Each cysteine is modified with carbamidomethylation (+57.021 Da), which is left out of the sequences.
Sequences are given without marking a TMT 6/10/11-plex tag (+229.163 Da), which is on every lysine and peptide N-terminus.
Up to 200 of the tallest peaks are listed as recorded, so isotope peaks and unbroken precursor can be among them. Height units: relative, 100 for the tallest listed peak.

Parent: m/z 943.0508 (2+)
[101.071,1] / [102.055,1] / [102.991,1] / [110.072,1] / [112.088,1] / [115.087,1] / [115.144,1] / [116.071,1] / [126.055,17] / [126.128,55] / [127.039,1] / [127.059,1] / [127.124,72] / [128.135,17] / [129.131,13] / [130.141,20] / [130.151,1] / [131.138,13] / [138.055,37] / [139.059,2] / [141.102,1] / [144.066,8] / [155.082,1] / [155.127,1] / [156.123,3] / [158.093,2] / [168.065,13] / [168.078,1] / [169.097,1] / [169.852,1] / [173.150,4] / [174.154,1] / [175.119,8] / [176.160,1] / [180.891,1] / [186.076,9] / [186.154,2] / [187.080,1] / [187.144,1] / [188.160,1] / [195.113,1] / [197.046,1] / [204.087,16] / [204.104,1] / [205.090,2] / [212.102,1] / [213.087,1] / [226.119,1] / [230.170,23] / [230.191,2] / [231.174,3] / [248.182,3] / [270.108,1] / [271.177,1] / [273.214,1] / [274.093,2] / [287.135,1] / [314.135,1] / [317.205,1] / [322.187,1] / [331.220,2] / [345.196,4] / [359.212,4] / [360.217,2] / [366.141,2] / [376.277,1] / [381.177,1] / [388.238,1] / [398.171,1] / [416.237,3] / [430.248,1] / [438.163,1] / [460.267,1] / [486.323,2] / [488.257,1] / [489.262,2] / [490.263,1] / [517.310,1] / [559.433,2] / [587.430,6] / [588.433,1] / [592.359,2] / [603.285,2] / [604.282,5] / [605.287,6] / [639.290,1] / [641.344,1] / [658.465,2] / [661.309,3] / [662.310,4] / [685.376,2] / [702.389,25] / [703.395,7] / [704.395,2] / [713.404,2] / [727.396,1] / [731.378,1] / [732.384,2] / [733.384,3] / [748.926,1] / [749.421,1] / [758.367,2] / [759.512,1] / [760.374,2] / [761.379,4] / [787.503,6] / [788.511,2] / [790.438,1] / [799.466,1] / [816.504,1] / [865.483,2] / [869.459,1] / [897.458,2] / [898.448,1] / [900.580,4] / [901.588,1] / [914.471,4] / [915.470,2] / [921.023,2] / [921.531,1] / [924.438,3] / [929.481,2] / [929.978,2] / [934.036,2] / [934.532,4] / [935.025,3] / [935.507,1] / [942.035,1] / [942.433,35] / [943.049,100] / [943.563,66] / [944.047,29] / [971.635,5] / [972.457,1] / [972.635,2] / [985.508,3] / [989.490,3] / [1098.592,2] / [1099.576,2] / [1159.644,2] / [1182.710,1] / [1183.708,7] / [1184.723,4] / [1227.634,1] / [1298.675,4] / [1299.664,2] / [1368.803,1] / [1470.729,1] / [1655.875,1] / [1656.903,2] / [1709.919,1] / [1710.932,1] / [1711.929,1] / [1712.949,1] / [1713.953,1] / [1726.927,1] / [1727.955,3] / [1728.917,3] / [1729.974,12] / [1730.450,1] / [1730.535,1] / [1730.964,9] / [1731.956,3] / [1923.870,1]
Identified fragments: 175.119 y1 +R, 517.310 y5, 702.389 y7 +GQ, 914.471 y9 +PD, 985.508 y10 +A, 1098.592 y11 +L, 1227.634 y12 +E, 1298.675 y13 +A, 587.430 b1 +K, 658.465 b2 +A, 787.503 b3 +E, 900.580 b4 +L, 971.635 b5 +A, 1183.708 b7 +PD, 592.359 b7^2+, 1368.803 b9 +GQ, 713.404 b10^2+ +G, 748.926 b11^2+ +A, 158.093 y1-NH3, 271.177 y2-NH3, 790.438 b12-H2O^2+, 559.433 a1, 759.512 a3, 934.036 precursor-H2O^2+, 934.532 precursor-NH3^2+, 943.049 precursor^2+, 270.108 int(PDG), 101.071 imm(Q), 102.055 imm(E), 112.088 imm(R-NH3), 230.170 whole tag, 126.128 reporter ion, 127.124 reporter ion, 128.135 reporter ion, 129.131 reporter ion, 130.141 reporter ion, 131.138 reporter ion, 231.174 whole tag isotope, 588.433 b1 isotope, 703.395 y7 isotope, 704.395 y7 2nd isotope, 749.421 b11^2+ isotope, 788.511 b3 isotope, 901.588 b4 isotope, 915.470 y9 isotope, 972.635 b5 isotope
First choice: KAELAPDGQGATLR
Confidence: 99%
Mods: only the fixed ones
Elemental formula: C76[13C]8H143N21[15N]2O25
Precursor mass error: +1.9 ppm
Matched intensity: 50%
Bonds covered: 10 of 13
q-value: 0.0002
Residues the ladder does not order: P6-D7, G8-Q9, T12-L13

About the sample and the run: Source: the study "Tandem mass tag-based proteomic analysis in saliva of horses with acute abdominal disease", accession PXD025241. Sampled organism(s): Equus caballus. The sample: material: saliva; mixed conditions: acute abdominal disease and healthy horses with pooled internal standard. Cleavage enzyme: trypsin. The experiment used Q Exactive Plus as its mass spectrometer.